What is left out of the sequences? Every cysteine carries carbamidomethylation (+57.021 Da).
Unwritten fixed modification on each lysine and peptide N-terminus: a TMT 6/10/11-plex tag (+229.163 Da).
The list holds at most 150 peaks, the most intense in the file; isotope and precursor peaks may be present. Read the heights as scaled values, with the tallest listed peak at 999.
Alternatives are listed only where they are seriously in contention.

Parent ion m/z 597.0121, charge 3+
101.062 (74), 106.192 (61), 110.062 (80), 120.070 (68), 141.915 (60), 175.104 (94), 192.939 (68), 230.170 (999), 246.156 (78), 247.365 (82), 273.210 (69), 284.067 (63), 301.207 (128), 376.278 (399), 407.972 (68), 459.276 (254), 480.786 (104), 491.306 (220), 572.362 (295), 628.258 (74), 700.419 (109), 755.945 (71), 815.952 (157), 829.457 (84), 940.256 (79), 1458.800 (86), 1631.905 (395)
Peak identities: [(376.278, "y1"), (491.306, "y2"), (246.156, "y2²⁺"), (480.786, "y6²⁺"), (301.207, "b1"), (459.276, "b3"), (572.362, "b4"), (700.419, "b5"), (829.457, "b6"), (273.210, "a1"), (230.170, "tag ion")]
Candidate: ASALQEALERDK (99%)
Elemental formula: C71[13C]8H135N19[15N]2O25; Mass error: -0.1 ppm; Share of listed intensity explained: 63%; Bonds covered: 7 of 11; Species: Homo sapiens; Residues the ladder does not order: S2-A3, A7-R10

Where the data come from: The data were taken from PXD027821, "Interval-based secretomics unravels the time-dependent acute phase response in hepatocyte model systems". Sampled organism(s): Homo sapiens. The sample: material: secretome (cell culture supernatant). Protease: trypsin. The spectra were recorded on Q Exactive.